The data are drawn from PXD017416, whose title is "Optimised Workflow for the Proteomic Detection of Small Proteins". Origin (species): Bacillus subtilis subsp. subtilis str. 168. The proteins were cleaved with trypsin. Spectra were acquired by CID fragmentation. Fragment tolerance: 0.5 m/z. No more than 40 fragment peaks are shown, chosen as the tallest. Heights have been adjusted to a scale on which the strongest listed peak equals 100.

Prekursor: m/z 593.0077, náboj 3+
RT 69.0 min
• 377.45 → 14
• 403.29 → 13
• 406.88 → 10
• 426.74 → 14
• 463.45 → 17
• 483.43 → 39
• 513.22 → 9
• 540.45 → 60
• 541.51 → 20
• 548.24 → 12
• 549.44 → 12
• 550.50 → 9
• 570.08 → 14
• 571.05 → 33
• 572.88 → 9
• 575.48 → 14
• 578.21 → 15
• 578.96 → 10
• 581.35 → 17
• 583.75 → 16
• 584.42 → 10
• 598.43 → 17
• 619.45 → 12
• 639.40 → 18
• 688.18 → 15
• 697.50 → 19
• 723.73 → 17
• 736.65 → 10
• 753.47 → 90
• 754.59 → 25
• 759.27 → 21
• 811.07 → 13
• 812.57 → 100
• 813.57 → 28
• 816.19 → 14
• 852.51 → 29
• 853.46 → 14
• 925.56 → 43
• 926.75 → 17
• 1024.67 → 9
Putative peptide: RLASLGVDLVNVHAAGGK 99%
Modifications: none; Formula: C77H133N25O23; Bonds covered: 12 of 17; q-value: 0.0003; Protein's organism: Bacillus subtilis; Precursor neutral mass: 1776.001 Da; Order not fixed by the main ion series: L2-G6
Identified fragments: 377.45 is y8(2+) | 403.29 is y5 | 406.88 is b8(2+) | 426.74 is y9(2+) | 463.45 is b9(2+) | 483.43 is y10(2+) | 513.22 is b10(2+) | 540.45 is y6 | 541.51 is y6 iso1 | 570.08 is b11(2+) | 581.35 is b6-NH3 or y12-H2O(2+) | 598.43 is b6 | 639.40 is y7 | 688.18 is b13(2+) | 697.50 is b7 | 723.73 is b14(2+) | 753.47 is y8 | 759.27 is b15(2+) | 811.07 is y17(2+) | 812.57 is b8 | 813.57 is b8 iso1 | 816.19 is b17(2+) | 852.51 is y9 | 853.46 is y9 iso1 | 925.56 is b9 | 926.75 is b9 iso1 | 1024.67 is b10